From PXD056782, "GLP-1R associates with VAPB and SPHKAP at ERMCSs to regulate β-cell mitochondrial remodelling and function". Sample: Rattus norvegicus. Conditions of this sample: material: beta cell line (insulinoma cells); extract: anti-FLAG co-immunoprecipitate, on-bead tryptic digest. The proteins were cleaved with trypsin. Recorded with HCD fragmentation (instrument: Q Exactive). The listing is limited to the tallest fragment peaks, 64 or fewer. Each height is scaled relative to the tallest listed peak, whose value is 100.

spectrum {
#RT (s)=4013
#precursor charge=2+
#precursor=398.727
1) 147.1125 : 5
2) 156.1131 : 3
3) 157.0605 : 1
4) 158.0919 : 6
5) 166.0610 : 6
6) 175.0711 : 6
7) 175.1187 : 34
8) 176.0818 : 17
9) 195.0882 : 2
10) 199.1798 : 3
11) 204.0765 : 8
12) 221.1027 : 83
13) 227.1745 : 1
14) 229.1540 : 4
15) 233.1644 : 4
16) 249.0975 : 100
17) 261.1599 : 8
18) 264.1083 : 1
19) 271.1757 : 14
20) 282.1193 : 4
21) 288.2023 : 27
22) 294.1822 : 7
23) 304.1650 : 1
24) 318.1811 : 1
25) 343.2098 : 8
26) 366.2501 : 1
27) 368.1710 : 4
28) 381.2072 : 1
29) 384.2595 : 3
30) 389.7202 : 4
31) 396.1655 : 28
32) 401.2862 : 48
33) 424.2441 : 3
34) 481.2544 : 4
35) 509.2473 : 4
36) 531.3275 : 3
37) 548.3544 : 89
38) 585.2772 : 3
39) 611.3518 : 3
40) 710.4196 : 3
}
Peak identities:
* 158.09 = y_1-17
* 175.12 = y_1
* 195.09 = b_2
* 264.11 = b_3-18
* 271.18 = y_2-17
* 282.12 = b_3
* 288.20 = y_2
* 384.26 = y_3-17
* 389.72 = p-18^2
* 396.17 = b_4
* 401.29 = y_3
* 481.25 = a_5
* 509.25 = b_5
Top hit: HGSNILR, probability 0.98
PTMs: none
Elemental formula: C33H57N13O10
Intensity explained: 32%
Cleavages seen: 5 of 6
Organism: Rattus norvegicus